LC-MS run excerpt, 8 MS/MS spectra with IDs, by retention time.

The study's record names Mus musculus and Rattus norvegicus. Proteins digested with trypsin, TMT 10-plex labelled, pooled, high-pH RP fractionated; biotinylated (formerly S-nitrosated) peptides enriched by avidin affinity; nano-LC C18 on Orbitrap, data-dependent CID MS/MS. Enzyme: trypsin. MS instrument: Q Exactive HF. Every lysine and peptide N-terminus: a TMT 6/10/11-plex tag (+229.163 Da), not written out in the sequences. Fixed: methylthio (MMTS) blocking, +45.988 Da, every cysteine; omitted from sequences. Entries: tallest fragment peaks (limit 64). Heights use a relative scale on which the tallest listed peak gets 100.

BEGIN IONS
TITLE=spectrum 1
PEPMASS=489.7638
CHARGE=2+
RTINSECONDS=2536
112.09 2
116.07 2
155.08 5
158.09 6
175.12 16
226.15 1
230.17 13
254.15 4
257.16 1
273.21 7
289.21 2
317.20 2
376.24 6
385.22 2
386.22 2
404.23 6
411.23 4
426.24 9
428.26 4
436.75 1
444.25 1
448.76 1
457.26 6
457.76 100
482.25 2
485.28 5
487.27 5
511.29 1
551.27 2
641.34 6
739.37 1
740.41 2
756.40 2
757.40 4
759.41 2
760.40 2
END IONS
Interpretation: SSM[Oxidation]PGVR [0.95]
Molecular formula: C37[13C]4H72N11[15N]O13S
Monoisotopic mass: 977.5167 Da
Cleavages seen: 4 of 6
Peak annotations:
R-17 immonium: 112.09
y_1-17: 158.09
y_1: 175.12
whole tag: 230.17
internal-PGV: 254.15
y_2-17: 257.16
a_1: 289.21
b_1: 317.20
a_2: 376.24
b_2-18: 386.22
b_2: 404.23
y_4-17: 411.23
y_4: 428.26
precursor-64(2+): 457.76
b_3-64: 487.27
b_3: 551.27
b_5-64: 641.34
b_6-64: 740.41

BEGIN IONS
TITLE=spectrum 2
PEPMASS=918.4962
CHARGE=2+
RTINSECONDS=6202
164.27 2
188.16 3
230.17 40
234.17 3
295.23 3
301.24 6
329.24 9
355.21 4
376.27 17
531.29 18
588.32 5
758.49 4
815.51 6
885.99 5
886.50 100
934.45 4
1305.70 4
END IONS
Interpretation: VSDGM[Oxidation]QASGPATLK [0.99]
Molecular formula: C72[13C]8H136N18[15N]2O26S
Monoisotopic mass: 1834.9864 Da
Cleavages seen: 7 of 13
Peak annotations:
whole tag: 230.17
a_1: 301.24
b_1: 329.24
y_1: 376.27
b_3: 531.29
b_4: 588.32
y_5: 758.49
y_6: 815.51
precursor-64(2+): 886.50
b_7: 934.45
y_11: 1305.70

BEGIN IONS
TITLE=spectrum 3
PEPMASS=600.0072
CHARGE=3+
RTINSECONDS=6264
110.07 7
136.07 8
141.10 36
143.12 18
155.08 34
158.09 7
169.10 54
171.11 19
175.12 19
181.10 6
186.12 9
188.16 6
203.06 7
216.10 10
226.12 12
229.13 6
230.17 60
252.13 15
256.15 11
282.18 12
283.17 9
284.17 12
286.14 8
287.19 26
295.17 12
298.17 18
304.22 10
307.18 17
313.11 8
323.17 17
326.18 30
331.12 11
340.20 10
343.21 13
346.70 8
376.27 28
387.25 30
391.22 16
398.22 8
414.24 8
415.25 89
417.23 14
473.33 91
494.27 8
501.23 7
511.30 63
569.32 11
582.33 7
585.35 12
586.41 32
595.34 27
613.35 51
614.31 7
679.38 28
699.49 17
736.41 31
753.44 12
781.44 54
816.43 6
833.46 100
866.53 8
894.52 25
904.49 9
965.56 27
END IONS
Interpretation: GQPTPALAPGPAPAPAR [0.99]
Molecular formula: C78[13C]4H133N22[15N]O22
Monoisotopic mass: 1797.0100 Da
Cleavages seen: 13 of 16
Peak annotations:
internal-PA-28: 141.10
internal-PG: 155.08
y_1-17: 158.09
internal-PA: 169.10
y_1: 175.12
internal-QP: 226.12
y_2-17: 229.13
whole tag: 230.17
internal-PGP: 252.13
y_5(2+): 256.15
internal-PAL: 282.18
b_1: 287.19
internal-APGP: 323.17
y_3-17: 326.18
y_7(2+): 340.20
y_3: 343.21
a_2: 387.25
b_2-17: 398.22
y_4: 414.24
b_2: 415.25
y_9(2+): 417.23
y_5-17: 494.27
y_5: 511.30
y_6: 582.33
a_4: 585.35
b_4-18: 595.34
b_4: 613.35
y_7: 679.38
y_8: 736.41
a_6: 753.44
b_6: 781.44
y_9-17: 816.43
y_9: 833.46
a_7: 866.53
b_7: 894.52
y_10: 904.49
b_8: 965.56

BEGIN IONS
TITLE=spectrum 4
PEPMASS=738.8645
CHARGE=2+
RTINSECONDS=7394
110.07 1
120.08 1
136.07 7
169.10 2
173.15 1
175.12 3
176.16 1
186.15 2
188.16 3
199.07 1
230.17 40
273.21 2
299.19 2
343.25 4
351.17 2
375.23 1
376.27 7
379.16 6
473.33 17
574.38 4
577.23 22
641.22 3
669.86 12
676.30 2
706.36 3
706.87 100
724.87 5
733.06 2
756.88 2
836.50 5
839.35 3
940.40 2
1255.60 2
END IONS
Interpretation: CM[Oxidation]DVYTPK [0.99]
Molecular formula: C58[13C]8H107N11[15N]2O18S3
Monoisotopic mass: 1475.7228 Da
Cleavages seen: 5 of 7
Peak annotations:
Y immonium: 136.07
whole tag: 230.17
a_1: 351.17
y_1: 376.27
b_1: 379.16
y_2: 473.33
y_3: 574.38
b_3-64: 577.23
b_3: 641.22
b_4-64: 676.30
precursor-64(2+): 706.87
y_5: 836.50
b_5-64: 839.35
b_6-64: 940.40

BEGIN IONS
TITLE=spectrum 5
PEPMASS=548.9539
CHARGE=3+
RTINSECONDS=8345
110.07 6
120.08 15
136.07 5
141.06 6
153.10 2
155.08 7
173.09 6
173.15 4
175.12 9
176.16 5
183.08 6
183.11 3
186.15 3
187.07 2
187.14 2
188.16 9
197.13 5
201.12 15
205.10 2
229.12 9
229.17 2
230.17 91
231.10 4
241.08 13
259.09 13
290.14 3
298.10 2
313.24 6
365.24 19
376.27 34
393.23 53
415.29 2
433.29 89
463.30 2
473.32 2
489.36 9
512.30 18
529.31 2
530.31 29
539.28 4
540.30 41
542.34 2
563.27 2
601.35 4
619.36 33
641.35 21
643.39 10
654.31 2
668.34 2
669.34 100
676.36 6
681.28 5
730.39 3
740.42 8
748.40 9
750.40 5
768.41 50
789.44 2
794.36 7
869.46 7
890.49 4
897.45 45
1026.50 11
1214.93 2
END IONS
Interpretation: YFEVEEADGK [0.99]
Molecular formula: C69[13C]8H115N13[15N]2O24
Monoisotopic mass: 1643.8448 Da
Cleavages seen: 8 of 9
Peak annotations:
F immonium: 120.08
Y immonium: 136.07
internal-AD: 187.07
internal-EV-28: 201.12
internal-EV: 229.12
whole tag: 230.17
internal-EE-28: 231.10
internal-EE-18: 241.08
internal-EE: 259.09
a_1: 365.24
y_1: 376.27
b_1: 393.23
y_2-18: 415.29
y_2: 433.29
a_2: 512.30
y_3-18: 530.31
b_2: 540.30
y_4-18: 601.35
y_4: 619.36
a_3: 641.35
b_3: 669.34
y_5-18: 730.39
a_4: 740.42
y_5: 748.40
b_4-18: 750.40
b_4: 768.41
a_5: 869.46
b_5: 897.45
b_6: 1026.50

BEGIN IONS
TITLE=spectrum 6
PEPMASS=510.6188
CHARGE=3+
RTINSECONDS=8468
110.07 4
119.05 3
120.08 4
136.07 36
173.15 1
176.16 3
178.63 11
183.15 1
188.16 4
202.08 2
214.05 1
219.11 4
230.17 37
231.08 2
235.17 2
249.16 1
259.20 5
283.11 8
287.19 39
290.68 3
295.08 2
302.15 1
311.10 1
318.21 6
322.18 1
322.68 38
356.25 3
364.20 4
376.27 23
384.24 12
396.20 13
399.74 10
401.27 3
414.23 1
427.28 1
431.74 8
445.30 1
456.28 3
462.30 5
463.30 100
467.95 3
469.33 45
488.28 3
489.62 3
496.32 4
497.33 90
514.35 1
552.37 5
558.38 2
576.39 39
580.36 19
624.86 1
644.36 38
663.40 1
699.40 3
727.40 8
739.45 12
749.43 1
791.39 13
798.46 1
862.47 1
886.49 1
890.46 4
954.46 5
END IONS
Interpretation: GPLM[Oxidation]M[Oxidation]YISK [0.99]
Molecular formula: C63[13C]8H118N12[15N]2O18S2
Monoisotopic mass: 1528.8399 Da
Cleavages seen: 8 of 8
Peak annotations:
Y immonium: 136.07
whole tag: 230.17
a_1: 259.20
internal-M[Oxidation]Y-28: 283.11
b_1: 287.19
internal-M[Oxidation]M[Oxidation]: 295.08
internal-M[Oxidation]Y: 311.10
a_2: 356.25
y_1: 376.27
b_2: 384.24
y_2-18: 445.30
y_2: 463.30
a_3: 469.33
b_3: 497.33
y_3-18: 558.38
y_3: 576.39
b_4-64: 580.36
b_4: 644.36
b_5-64: 727.40
y_4: 739.45
b_5: 791.39
y_5: 886.49
b_6-64: 890.46
b_6: 954.46

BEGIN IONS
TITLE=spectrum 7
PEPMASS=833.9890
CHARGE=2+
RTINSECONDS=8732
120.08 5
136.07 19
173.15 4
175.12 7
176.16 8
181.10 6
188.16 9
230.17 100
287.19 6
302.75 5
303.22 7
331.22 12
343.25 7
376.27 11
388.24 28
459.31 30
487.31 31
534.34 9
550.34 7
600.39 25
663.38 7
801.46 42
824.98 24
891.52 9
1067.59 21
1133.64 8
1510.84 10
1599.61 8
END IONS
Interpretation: TGVIYQIEGTK [0.99]
Molecular formula: C70[13C]8H129N15[15N]2O22
Monoisotopic mass: 1665.9707 Da
Cleavages seen: 8 of 10
Peak annotations:
Y immonium: 136.07
whole tag: 230.17
a_1: 303.22
b_1: 331.22
y_1: 376.27
b_2: 388.24
a_3: 459.31
b_3: 487.31
y_3: 534.34
b_4: 600.39
y_4: 663.38
precursor-18(2+): 824.98
b_6: 891.52
y_7: 1067.59
b_8: 1133.64

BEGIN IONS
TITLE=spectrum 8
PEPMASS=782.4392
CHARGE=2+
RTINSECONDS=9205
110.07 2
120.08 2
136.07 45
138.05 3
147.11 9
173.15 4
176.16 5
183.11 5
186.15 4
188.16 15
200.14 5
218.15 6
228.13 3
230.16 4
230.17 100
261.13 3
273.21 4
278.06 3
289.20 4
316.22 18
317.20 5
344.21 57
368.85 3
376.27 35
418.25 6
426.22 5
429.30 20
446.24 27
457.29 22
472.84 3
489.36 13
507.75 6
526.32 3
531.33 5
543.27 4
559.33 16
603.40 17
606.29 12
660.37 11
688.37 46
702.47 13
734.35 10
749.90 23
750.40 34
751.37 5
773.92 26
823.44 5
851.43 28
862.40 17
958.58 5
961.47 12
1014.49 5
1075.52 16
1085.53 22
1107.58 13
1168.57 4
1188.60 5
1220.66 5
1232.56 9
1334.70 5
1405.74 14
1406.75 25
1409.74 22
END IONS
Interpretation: NICQQVNIK [0.99]
Molecular formula: C61[13C]8H120N16[15N]2O18S2
Monoisotopic mass: 1562.8678 Da
Cleavages seen: 8 of 8
Peak annotations:
whole tag: 230.17
a_1: 316.22
b_1: 344.21
y_1: 376.27
a_2: 429.30
b_2: 457.29
y_2: 489.36
y_3: 603.40
b_3: 606.29
y_4: 702.47
b_4: 734.35
precursor-17(2+): 773.92
b_5: 862.40
y_6: 958.58
b_6: 961.47
b_7: 1075.52
y_7: 1107.58
b_8: 1188.60
y_8: 1220.66